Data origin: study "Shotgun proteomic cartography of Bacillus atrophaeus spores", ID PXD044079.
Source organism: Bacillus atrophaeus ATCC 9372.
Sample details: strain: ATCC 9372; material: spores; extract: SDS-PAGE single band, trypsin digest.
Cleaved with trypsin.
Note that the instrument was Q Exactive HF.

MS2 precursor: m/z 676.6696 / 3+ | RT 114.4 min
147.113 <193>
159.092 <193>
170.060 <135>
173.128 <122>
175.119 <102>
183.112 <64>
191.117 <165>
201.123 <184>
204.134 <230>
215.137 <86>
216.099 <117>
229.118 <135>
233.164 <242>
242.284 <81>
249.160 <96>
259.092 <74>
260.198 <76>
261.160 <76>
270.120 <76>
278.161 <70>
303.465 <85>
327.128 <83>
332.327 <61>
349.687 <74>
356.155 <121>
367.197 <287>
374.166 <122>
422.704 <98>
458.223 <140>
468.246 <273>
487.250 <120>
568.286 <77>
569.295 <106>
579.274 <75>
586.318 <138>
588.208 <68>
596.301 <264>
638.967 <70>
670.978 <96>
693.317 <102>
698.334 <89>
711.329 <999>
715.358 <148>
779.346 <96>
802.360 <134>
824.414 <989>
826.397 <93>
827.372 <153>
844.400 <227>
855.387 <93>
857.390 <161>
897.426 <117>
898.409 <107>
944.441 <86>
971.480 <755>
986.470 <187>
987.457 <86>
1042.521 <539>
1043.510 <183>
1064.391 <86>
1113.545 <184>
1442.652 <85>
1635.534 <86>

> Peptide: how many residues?
Number of residues: 19.

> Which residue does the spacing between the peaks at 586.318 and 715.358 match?
Observed 129.040, residue mass 129.043, matched to glutamate (E).

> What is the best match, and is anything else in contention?
ISNTAVEEAAAFIDQTYGK - 99%

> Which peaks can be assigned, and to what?
y1 = 147.113 | a2 = 173.128 | b2-H2O = 183.112 | b2 = 201.123 | y2 = 204.134 | internal NT = 216.099 | internal VE = 229.118 | internal FI-CO = 233.164 | internal EE = 259.092 | internal FI = 261.160 | y3 = 367.197 | internal SNTA = 374.166 | internal IDQT = 458.223 | y4 = 468.246 | b5 = 487.250 | b6-NH3 = 569.295 | y5-NH3 = 579.274 | b6 = 586.318 | y5 = 596.301 | y6-H2O = 693.317 | b7-NH3 = 698.334 | y6 = 711.329 | b7 = 715.358 | y7 = 824.414 | b8-H2O = 826.397 | b8-NH3 = 827.372 | b8 = 844.400 | b9-H2O = 897.426 | b9-NH3 = 898.409 | y8 = 971.480 | b10 = 986.470 | y9 = 1042.521 | y10 = 1113.545 | y13 = 1442.652

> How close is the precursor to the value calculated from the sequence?
Compared with the calculated m/z (676.6689), the error amounts to +1.1 ppm.

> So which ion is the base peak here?
The peak at m/z 711.329 is y6: the last 6 residues (DQTYGK), charge 1+.

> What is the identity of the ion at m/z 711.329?
mz=711.329; ion=y6; description=the last 6 residues (DQTYGK), charge 1+

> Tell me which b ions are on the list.
b2, b5, b6, b7, b8 and b10.